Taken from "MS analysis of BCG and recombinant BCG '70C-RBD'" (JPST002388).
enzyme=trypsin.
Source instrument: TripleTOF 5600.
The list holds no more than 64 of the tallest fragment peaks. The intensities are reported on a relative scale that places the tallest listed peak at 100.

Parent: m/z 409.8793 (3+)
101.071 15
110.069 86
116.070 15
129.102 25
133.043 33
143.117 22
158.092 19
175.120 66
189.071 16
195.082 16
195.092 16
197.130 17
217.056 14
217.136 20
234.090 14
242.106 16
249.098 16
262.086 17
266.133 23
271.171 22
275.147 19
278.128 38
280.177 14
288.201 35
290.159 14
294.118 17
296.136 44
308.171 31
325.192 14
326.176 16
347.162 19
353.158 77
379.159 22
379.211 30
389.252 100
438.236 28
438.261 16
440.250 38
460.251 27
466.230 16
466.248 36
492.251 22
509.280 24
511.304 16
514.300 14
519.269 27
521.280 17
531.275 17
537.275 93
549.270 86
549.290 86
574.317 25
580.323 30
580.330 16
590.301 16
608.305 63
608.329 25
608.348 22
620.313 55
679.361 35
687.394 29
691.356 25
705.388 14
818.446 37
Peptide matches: {"SAHGIAAAC[Carbamidomethyl]TLR": "99%"}
Formula: C50H86N18O16S | Error: -2.4 ppm | Bonds covered: 9 of 11 | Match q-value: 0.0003 | Stretches of unproven order: S1-H3
Peak assignments: 110.069 = Imm-H, 133.043 = Imm-C(cam), 158.092 = y1-17, 175.120 = y1, 195.092 = internal-HG, 234.090 = internal-C[Carbamidomethyl]T-28, 262.086 = internal-C[Carbamidomethyl]T, 266.133 = y4-18^2+, 271.171 = y2-17, 275.147 = y4^2+, 278.128 = b3-18, 288.201 = y2, 296.136 = b3, 308.171 = internal-HGI, 353.158 = b4, 379.211 = internal-AHGI, 389.252 = y3, 438.236 = y8^2+, 466.248 = b5, 509.280 = a6, 519.269 = b6-18, 531.275 = y4-18, 537.275 = b6, 549.290 = y4, 580.323 = a7, 590.301 = b7-18, 608.305 = b7, 620.313 = y5, 679.361 = b8, 691.356 = y6